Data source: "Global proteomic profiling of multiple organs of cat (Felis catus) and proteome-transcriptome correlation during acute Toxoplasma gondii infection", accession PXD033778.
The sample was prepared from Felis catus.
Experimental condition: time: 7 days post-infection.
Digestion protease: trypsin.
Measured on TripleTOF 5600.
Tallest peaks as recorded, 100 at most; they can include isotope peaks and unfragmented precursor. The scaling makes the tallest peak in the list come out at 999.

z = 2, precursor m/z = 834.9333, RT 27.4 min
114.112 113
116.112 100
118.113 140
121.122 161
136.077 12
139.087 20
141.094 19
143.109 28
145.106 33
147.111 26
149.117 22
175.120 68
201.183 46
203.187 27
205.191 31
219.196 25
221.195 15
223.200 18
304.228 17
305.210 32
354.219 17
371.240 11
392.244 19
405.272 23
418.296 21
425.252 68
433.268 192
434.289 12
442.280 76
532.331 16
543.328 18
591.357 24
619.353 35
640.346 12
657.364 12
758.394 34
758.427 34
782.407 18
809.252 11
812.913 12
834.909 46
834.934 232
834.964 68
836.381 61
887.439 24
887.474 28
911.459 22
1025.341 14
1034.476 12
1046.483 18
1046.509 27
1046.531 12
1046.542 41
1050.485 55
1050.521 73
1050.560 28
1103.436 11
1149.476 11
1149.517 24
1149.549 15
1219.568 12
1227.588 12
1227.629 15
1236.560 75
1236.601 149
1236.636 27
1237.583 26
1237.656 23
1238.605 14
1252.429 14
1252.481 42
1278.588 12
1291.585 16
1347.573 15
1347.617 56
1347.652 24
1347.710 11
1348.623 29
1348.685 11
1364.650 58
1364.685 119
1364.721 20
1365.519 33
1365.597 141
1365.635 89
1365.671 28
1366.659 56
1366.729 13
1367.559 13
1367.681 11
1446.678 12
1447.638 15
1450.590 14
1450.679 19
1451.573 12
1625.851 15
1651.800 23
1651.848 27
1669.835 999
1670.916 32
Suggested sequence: [+304.2054]-QWYETNTPGIR
Certainty: secure, 99%
Mods: an iTRAQ 8-plex tag on the N-terminus | Formula: C68[13C]7H113N20[15N]O22 | Calculated monoisotopic mass: 1667.8574 Da | Matched intensity: 36% | Bonds covered: 8 of 10 | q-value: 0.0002 | From protein: Keratin, type I cytoskeletal 20 (KRT20, A0ABI8A8U2) | Protein's organism: Felis catus | Stretches of unproven order: P8-I10
Assigned peaks:
mz,ion
114.112,reporter ion
116.112,reporter ion
118.113,reporter ion
121.122,reporter ion
136.077,imm Y
175.120,y(1)
405.272,a(1)
425.252,y(4)-NH3
433.268,b(1)
442.280,y(4)
543.328,y(5)
591.357,a(2)
619.353,b(2)
640.346,y(6)-NH3
657.364,y(6)
758.427,y(7)
782.407,b(3)
834.934,precursor++
887.474,y(8)
911.459,b(4)
1050.521,y(9)
1219.568,y(10)-NH3
1227.588,b(7)
1236.601,y(10)
1364.650,b(9)-NH3